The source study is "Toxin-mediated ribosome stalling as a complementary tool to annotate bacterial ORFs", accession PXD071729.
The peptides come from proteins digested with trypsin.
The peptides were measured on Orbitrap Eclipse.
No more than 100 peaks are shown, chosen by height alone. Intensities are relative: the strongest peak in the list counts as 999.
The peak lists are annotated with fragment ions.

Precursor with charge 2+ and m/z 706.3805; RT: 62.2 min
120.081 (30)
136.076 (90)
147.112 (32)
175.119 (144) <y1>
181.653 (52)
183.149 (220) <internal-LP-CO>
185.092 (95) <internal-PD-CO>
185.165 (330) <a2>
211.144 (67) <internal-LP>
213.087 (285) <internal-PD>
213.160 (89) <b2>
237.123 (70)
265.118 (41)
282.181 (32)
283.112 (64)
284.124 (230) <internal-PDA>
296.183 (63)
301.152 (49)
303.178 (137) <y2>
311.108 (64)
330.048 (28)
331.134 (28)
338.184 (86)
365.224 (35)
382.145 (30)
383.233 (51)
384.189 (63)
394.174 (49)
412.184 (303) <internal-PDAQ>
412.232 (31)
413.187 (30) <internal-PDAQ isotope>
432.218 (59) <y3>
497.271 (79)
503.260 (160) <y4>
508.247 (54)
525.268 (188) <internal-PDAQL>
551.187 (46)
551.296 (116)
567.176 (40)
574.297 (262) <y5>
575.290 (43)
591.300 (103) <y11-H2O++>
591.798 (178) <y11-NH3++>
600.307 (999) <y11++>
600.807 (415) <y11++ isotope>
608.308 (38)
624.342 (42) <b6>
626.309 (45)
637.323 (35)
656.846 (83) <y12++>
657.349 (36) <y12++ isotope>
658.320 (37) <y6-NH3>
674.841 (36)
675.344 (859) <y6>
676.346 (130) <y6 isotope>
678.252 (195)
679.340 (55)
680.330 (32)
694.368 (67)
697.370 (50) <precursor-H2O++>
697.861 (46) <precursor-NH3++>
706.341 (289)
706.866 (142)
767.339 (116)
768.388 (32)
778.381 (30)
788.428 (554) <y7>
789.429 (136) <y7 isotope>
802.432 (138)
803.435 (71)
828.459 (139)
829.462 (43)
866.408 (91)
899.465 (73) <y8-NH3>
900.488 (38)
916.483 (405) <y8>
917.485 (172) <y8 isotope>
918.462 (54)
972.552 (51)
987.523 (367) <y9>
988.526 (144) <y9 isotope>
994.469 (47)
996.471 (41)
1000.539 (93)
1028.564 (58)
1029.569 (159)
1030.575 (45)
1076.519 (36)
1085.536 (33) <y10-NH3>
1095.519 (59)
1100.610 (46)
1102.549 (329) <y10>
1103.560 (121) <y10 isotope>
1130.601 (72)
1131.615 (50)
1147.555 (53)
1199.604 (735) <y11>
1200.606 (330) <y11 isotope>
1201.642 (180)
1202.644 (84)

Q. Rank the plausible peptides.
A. {"VLPDAQLTAAEQR": 0.99}

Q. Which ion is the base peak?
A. m/z 600.307, ion y11++, the last 11 residues (PDAQLTAAEQR), charge 2+.